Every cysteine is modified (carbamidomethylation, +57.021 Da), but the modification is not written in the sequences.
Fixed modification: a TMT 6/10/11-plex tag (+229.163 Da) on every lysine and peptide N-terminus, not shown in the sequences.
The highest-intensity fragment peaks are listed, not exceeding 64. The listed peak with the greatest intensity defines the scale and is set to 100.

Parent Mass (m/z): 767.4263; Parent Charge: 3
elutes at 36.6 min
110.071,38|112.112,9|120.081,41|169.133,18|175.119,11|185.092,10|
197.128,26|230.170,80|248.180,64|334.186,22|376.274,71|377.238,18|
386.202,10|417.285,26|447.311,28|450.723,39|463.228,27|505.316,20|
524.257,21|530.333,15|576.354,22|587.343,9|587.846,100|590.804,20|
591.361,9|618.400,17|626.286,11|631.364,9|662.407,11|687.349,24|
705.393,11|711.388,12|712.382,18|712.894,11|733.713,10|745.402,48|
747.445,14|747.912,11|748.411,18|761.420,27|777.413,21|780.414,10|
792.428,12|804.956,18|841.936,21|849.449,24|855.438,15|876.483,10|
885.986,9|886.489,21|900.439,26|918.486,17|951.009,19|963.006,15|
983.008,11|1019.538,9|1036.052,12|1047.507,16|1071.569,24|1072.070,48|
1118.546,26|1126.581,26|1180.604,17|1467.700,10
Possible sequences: {"FVKPEDSYEELEK": "99%"}
Mods: only the fixed ones
Elemental formula: C97[13C]12H169N18[15N]3O32
Calculated monoisotopic mass: 2299.2556 Da
Precursor mass error: +0.6 ppm
Explained intensity: 38%
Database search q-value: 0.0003
Organism: Oceanidesulfovibrio marinus
Neutral mass: 2299.257 Da
Peak annotations: immonium F 120.081 | cleaved tag 230.170 | y1 376.274 | b1 377.238 | b3++ 417.285 | y2 505.316 | b5++ 530.333 | b6++ 587.846 | y3 618.400 | b7++ 631.364 | b8++ 712.894 | y4 747.445 | precursor-H2O+++ 761.420 | b9++ 777.413 | b10++ 841.936 | y5 876.483 | b12++ 963.006 | y7 1126.581 | y10 1467.700
Likely co-fragmented peptide: HFEAGEFAPSFGSEEAK (3+), giving y2 447.311 | y3 576.354 | y4 705.393 | y5 792.428 | y6 849.449 | b6 900.439 | b7 1047.507 | b8 1118.546 | y9 1180.604

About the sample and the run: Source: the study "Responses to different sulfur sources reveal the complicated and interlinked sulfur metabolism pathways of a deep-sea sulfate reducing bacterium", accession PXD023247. Species of origin: Oceanidesulfovibrio marinus. The sample: run type: fraction series; strain: CS1; material: cells. Protein digestion was performed with trypsin. MS2 spectra: HCD, acquired on Q Exactive Plus.